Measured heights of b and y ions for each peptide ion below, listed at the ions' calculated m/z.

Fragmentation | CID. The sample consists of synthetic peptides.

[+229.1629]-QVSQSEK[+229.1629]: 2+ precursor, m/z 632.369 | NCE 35
(358.229) 759 b_1;
(376.276) 566 y_1;
(404.224) 12 y_5^2+;
(453.758) 24 y_6^2+;
(457.297) 494 b_2;
(505.318) 193 y_2;
(544.329) 265 b_3;
(592.350) 542 y_3;
(672.388) 169 b_4;
(720.409) 157 y_4;
(759.420) 96 b_5;
(807.441) 964 y_5;
(888.462) 434 b_6;
(906.509) 1000 y_6

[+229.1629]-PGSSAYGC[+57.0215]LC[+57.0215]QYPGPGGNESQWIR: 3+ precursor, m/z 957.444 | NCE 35
(345.190) 61 y_5^2+;
(384.244) 30 b_2;
(474.282) 91 y_3;
(523.754) 30 y_9^2+;
(572.281) 121 y_10^2+;
(600.791) 61 y_11^2+;
(602.341) 61 y_4;
(629.346) 30 b_5;
(649.318) 455 y_12^2+;
(689.373) 151 y_5;
(730.849) 91 y_13^2+;
(792.409) 151 b_6;
(794.879) 394 y_14^2+;
(818.416) 121 y_6;
(849.430) 182 b_7;
(874.894) 61 y_15^2+;
(931.436) 91 y_16^2+;
(932.458) 121 y_7;
(989.480) 212 y_8;
(1009.461) 61 b_8;
(1011.451) 121 y_17^2+;
(1046.501) 121 y_9;
(1121.494) 30 y_19^2+;
(1122.545) 91 b_9;
(1143.554) 273 y_10;
(1157.012) 30 y_20^2+;
(1200.576) 121 y_11;
(1244.044) 30 y_22^2+;
(1272.555) 61 y_23^2+;
(1282.576) 30 b_10;
(1297.628) 1000 y_12;
(1410.634) 61 b_11;
(1460.692) 61 y_13;
(1573.698) 121 b_12;
(1588.750) 61 y_14;
(1670.750) 30 b_13

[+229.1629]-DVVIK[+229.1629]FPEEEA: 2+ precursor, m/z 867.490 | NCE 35
(345.197) 410 b_1;
(348.140) 10 y_3;
(444.266) 310 b_2;
(477.183) 20 y_4;
(507.342) 540 b_5^2+;
(543.334) 470 b_3;
(574.235) 170 y_5;
(580.876) 700 b_6^2+;
(596.327) 10 y_8^2+;
(629.402) 140 b_7^2+;
(645.861) 30 y_9^2+;
(656.418) 290 b_4;
(693.924) 860 b_8^2+;
(695.395) 390 y_10^2+;
(721.304) 160 y_6;
(822.966) 1000 b_10^2+;
(1013.676) 240 b_5;
(1078.562) 260 y_7;
(1160.744) 180 b_6;
(1191.646) 170 y_8;
(1290.714) 90 y_9;
(1389.783) 40 y_10

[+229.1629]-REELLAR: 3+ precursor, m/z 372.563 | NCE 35
(175.119) 350 y_1;
(180.124) 50 y_3^2+;
(193.639) 150 b_1^2+;
(236.666) 30 y_4^2+;
(246.156) 390 y_2;
(258.161) 230 b_2^2+;
(301.187) 30 y_5^2+;
(322.682) 870 b_3^2+;
(359.240) 780 y_3;
(365.708) 70 y_6^2+;
(379.224) 160 b_4^2+;
(386.271) 10 b_1;
(435.766) 680 b_5^2+;
(471.285) 1000 b_6^2+;
(472.324) 720 y_4;
(515.314) 20 b_2;
(601.367) 120 y_5;
(730.409) 40 y_6;
(757.441) 20 b_4;
(870.525) 20 b_5

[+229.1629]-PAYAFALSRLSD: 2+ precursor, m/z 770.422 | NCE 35
(398.260) 310 b_2;
(490.262) 71 y_4;
(561.323) 476 b_3;
(577.294) 119 y_5;
(603.845) 619 b_9^2+;
(632.361) 500 b_4;
(660.387) 310 b_10^2+;
(690.378) 524 y_6;
(703.903) 1000 b_11^2+;
(761.415) 762 y_7;
(779.429) 310 b_5;
(850.466) 595 b_6;
(908.484) 357 y_8;
(963.550) 357 b_7;
(979.521) 571 y_9;
(1050.582) 143 b_8;
(1142.584) 333 y_10;
(1213.621) 167 y_11

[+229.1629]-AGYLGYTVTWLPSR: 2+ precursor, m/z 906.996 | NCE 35
(301.207) 162 b_1;
(358.229) 221 b_2;
(359.204) 279 y_3;
(429.745) 15 y_7^2+;
(472.288) 177 y_4;
(521.292) 1000 b_3;
(561.801) 118 y_9^2+;
(634.376) 456 b_4;
(646.854) 29 y_11^2+;
(658.367) 177 y_5;
(691.398) 250 b_5;
(728.385) 88 y_12^2+;
(756.896) 294 y_13^2+;
(759.415) 250 y_6;
(854.461) 323 b_6;
(858.483) 206 y_7;
(955.509) 221 b_7;
(959.531) 235 y_8;
(1054.577) 250 b_8;
(1122.594) 206 y_9;
(1155.625) 235 b_9;
(1179.616) 824 y_10;
(1292.700) 647 y_11;
(1341.704) 162 b_10;
(1454.788) 485 b_11;
(1455.763) 485 y_12;
(1512.785) 338 y_13;
(1638.873) 177 b_13

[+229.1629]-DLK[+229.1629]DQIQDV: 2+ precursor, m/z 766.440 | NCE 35
(345.197) 50 b_1;
(465.787) 300 b_4^2+;
(529.816) 120 b_5^2+;
(586.358) 140 b_6^2+;
(602.314) 20 y_5;
(650.387) 340 b_7^2+;
(707.901) 1000 b_8^2+;
(717.341) 90 y_6;
(815.539) 10 b_3;
(930.566) 120 b_4;
(1058.625) 20 b_5;
(1074.599) 10 y_7;
(1171.709) 30 b_6;
(1187.683) 40 y_8